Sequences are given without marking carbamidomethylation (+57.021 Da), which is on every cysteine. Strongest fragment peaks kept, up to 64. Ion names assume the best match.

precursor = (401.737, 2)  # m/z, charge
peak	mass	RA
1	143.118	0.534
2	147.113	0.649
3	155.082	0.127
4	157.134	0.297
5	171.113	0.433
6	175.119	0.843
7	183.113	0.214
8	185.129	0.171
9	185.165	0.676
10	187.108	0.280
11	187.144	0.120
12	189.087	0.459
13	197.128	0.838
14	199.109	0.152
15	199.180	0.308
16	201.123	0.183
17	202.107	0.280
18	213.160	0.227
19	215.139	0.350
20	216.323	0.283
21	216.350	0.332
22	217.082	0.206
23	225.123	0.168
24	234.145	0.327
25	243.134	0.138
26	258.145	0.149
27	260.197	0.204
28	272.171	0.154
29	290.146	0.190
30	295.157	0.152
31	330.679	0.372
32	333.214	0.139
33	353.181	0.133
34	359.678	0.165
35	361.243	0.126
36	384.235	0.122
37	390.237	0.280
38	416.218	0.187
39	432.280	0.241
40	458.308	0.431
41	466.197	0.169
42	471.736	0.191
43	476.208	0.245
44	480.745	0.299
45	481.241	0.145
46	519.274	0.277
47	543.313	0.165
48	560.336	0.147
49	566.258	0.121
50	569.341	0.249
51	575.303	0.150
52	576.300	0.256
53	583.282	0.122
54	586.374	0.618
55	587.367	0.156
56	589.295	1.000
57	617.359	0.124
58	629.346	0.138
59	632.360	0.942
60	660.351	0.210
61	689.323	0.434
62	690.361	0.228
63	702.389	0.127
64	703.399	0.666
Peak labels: a2 143.118; y1 147.113; b2 171.113; y4-NH3 2+ 187.108; y2 234.145; y3 333.214; y4 390.237; y5 519.274; y6 632.360; y7 703.399
Ranking:
- VALEGVSK [very strong, 99%]
Explained intensity: 24% | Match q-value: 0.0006 | Protein match: E3 ubiquitin-protein ligase TRIM32 (TRIM32, F6RLZ6) | Protein's organism: Bos taurus | Measured neutral mass: 801.459 Da | Residues whose order the peaks leave open: none

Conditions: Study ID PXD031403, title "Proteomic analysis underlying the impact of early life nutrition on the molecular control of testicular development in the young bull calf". The biological material was derived from Bos taurus. Experimental condition: material: testes parenchyma. Enzymatic digestion was performed using trypsin. Instrument: Q Exactive, HCD.